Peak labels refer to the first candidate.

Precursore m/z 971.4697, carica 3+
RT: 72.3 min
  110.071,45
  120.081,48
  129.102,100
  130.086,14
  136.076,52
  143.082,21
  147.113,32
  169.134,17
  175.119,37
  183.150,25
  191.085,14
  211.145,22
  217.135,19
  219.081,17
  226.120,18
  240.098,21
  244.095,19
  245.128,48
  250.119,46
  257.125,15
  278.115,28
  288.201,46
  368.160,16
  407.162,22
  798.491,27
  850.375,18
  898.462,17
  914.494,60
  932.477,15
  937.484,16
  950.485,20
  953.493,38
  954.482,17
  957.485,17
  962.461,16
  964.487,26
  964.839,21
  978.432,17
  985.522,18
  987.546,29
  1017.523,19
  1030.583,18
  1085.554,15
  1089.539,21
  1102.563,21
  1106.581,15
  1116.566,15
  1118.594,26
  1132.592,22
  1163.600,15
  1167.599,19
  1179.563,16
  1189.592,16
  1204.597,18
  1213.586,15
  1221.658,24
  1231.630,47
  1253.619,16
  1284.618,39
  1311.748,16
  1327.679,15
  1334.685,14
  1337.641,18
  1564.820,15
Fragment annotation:
- 175.119: y1
- 288.201: y2
- 914.494: y9
- 1017.523: y10
- 1231.630: y12
- 1564.820: y15
- 1106.581: y20++
- 1253.619: y22++
- 278.115: b2
- 407.162: b3
- 1327.679: y13-NH3
- 250.119: a2
- 110.071: imm H
- 120.081: imm F
- 136.076: imm Y
Best hit: NYEFM[Oxidation]WNPHLGYILTCPSNLGTGLR
Conf.: moderate
Not ruled out: nothing close
Observed mass: 2911.387 Da

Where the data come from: Organisms in this study: Homo sapiens and Mus musculus. The sample: strain: C57BL/6; material: cerebellum; genotype: Sacs knockout; extract: whole tissue lysate (8 M urea); method: Orbitrap Exploris 480. Protein digestion was performed with trypsin. Fragmented by HCD.